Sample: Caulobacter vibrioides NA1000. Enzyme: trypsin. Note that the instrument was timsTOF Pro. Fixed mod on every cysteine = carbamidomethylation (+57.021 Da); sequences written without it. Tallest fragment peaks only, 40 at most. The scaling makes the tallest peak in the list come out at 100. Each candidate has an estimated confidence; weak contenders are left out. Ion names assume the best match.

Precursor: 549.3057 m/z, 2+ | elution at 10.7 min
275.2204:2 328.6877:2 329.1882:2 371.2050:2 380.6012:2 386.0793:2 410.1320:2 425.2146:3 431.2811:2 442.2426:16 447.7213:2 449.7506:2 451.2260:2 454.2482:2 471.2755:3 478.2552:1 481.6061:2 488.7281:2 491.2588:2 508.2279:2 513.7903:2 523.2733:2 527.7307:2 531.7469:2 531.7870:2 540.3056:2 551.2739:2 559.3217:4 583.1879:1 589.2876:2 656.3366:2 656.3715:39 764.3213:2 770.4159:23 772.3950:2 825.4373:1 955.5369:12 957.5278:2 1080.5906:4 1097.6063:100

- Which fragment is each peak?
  {"559.3217": "y5", "656.3715": "y6 +P", "328.6877": "y6^2+", "770.4159": "y7 +N", "955.5369": "y9 +GK", "513.7903": "y10^2+ +A", "442.2426": "b5", "425.2146": "b5-17", "540.3056": "precursor-18^2+", "1097.6063": "precursor", "371.2050": "AGKN internal"}

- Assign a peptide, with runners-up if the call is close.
  AAGKNPEGVVR
Estimated probability: 99%